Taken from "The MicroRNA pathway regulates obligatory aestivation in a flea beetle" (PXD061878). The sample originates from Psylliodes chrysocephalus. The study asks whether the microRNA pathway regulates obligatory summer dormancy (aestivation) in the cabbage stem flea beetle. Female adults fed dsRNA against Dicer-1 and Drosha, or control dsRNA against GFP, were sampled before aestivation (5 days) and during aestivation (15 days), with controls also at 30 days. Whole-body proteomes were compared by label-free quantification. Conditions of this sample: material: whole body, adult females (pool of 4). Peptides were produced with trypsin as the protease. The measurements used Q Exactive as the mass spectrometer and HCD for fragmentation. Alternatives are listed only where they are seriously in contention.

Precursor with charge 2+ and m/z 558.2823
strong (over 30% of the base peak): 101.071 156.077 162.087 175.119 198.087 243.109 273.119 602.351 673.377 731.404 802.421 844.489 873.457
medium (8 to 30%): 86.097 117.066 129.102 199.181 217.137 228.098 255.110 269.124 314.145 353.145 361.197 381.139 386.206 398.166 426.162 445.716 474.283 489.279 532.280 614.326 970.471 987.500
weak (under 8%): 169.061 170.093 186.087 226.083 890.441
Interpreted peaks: 86.097: Imm-L/I, 101.071: a1, 175.119: y1, 186.087: int NA, 226.083: b2-NH3, 243.109: b2, 314.145: b3, 361.197: y2, 426.162: b4-NH3, 474.283: y3, 673.377: y5, 802.421: y6, 873.457: y7, 970.471: y8-NH3, 987.500: y8
What it could be:
1) [+57.0215]-ANAEAQLWR: 80%
Precursor neutral mass: 1114.550 Da